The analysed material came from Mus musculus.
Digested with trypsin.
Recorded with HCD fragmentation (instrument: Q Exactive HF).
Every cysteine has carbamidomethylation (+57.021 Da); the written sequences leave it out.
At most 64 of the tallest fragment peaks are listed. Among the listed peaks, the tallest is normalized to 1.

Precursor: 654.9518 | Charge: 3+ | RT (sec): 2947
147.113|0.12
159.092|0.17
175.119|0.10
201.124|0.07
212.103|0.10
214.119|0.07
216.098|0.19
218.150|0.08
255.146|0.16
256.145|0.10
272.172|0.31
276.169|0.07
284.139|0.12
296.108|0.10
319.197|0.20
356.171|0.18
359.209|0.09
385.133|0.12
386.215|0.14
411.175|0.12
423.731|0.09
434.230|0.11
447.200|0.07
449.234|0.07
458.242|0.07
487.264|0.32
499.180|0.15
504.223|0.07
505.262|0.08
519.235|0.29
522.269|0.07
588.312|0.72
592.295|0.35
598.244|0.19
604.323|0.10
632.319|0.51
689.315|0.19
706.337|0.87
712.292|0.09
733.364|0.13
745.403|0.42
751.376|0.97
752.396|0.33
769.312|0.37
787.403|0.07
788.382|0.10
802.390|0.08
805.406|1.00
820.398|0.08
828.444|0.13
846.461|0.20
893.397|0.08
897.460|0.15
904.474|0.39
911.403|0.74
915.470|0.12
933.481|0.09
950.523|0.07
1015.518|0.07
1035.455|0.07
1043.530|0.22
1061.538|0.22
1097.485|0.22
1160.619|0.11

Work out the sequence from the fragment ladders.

The precursor ion at m/z 654.9518 carries charge 3+, so its neutral mass is 1961.834 Da.

y-ion series, C-terminus onward, starting at 19.018 (water plus a proton):
y1 175.119: +156.101 = R
y2 272.172: +97.053 = P
y3 386.215: +114.043 = N
y4 487.264: +101.049 = T
y5 588.312: +101.048 = T
y6 751.376: +163.064 = Y
y7 911.403: +160.027 = C(+57.02)
y8 1097.485: +186.082 = W
From the end of the y ladder to the whole peptide (MH+): 865.36 = an unassigned stretch

The b ladder begins at 1.007 (a proton) and is read from the N-terminus:
b2 212.103: +211.096 = a gap that may be N + P (this step gives no order)
b? 499.180: +287.077 = an unassigned stretch
b? 598.244: +99.064 = V
b? 712.292: +114.048 = N
b? 769.312: +57.020 = G

Between the cleavages of b 769.312 and y 1097.485, by the precursor mass: 97.05 = P

Combined: [211.096 Da][287.077 Da]VNGPWCYTTNPR. These steps give only the mass of each gap.

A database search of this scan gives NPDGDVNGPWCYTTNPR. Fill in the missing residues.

NP accounts for the 211.096 gap (calc. 211.096).
DGD accounts for the 287.077 gap (calc. 287.075).
Calculated mass 1961.833 Da; observed 1961.834 Da.

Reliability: 99%
Fragment ions:
- 175.119: y1
- 272.172: y2
- 386.215: y3
- 487.264: y4
- 588.312: y5
- 751.376: y6
- 911.403: y7
- 1097.485: y8
- 212.103: b2
- 499.180: b5
- 598.244: b6
- 712.292: b7
- 769.312: b8
- 255.146: y2-NH3
- 733.364: y6-H2O
- 893.397: y7-H2O
- 447.200: y7-H2O++
- 385.133: int PDGD
- 159.092: immonium W